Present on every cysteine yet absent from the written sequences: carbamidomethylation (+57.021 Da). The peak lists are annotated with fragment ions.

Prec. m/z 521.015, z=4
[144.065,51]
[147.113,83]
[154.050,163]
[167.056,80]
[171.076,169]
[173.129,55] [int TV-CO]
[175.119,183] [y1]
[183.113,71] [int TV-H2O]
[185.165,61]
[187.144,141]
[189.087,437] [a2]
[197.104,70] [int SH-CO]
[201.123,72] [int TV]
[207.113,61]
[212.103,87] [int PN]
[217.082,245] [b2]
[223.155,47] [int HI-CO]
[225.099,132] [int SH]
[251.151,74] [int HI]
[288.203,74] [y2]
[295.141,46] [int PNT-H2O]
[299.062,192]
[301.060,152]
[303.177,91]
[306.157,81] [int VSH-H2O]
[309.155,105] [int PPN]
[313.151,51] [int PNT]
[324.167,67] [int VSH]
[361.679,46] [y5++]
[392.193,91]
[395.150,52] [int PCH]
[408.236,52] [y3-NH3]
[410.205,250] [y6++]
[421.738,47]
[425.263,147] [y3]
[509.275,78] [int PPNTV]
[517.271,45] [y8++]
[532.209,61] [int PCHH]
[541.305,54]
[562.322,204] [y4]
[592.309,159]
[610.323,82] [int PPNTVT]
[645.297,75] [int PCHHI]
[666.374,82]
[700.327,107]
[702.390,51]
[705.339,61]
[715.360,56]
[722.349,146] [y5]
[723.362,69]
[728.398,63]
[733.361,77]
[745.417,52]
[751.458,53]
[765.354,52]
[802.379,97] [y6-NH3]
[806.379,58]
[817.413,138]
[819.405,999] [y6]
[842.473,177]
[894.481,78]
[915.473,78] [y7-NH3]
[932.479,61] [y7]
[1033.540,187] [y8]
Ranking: {"SEVSHPPNTVTIPCHHIR": 0.99}
Modifications: only the fixed ones; Explained intensity: 62%; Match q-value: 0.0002; From protein: Woronin body major protein (MMYC01_210420, A0A175VPL2); Location: 241-258; Organism: Madurella mycetomatis; Specificity: one end was not made by the enzyme; Residues whose order the peaks leave open: S1-E2, V3-V10

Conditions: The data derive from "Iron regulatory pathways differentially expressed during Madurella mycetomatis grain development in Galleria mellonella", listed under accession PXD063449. Source organism: Madurella mycetomatis. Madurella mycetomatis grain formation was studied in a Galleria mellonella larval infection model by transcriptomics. The sample: strain: MM55; material: mycelia; treatment: iron limitation; time: 7 days; medium: iron-deplete yeast nitrogen base with glucose and glutamine, pH 6.5; extract: SDS lysate, FASP tryptic digest. Enzyme used for proteolysis: trypsin. The instrument in this experiment was Q Exactive; ions were fragmented by HCD.